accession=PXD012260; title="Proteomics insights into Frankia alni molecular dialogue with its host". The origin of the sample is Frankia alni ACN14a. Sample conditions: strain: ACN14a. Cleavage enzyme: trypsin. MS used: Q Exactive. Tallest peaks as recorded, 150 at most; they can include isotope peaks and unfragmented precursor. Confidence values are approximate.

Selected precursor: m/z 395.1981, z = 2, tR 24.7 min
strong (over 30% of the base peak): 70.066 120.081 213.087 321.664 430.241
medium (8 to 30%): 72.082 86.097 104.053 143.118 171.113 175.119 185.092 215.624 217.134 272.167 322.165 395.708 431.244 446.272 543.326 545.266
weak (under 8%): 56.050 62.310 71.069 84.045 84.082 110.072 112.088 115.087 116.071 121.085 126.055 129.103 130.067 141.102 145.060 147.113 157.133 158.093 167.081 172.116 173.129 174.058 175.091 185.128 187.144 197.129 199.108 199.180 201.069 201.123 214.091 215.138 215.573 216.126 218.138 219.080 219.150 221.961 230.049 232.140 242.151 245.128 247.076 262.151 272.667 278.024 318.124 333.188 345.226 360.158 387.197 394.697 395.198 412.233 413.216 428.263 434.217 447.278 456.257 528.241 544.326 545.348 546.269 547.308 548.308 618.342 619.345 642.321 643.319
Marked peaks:
ion	m/z
y4	430.241
Imm-F	120.081
Imm-P	70.066
y6++	321.664
int(PD)	213.087
int(PD-CO)	185.092
y4++	215.624
y1	175.119
y4 M+1	431.244
y5	545.266
y6++ M+1	322.165
a2	217.134
b2	245.128
y6	642.321
prec++	395.198
b3	360.158
Imm-F M+1	121.085
y4++ M+1	216.126
y4-NH3	413.216
y3	333.188
y1-NH3	158.093
y5 M+1	546.269
int(PD) M+1	214.091
Imm-R-NH3	112.088
y2	262.151
y6 M+1	643.319
y4-H2O	412.233
Imm-P M+1	71.069
b5	528.241
a2 M+1	218.138
Shortlist: {"FPDPASR": 0.99}
Modified residues: none
Precursor error: -0.1 ppm
Share of listed intensity explained: 64%
From protein: Formyl-CoA transferase (FRAAL0382, Q0RTP0)
Residues: 292-298
Taxon: Frankia alni
Precursor neutral mass: 788.382 Da
Order not fixed by the main ion series: none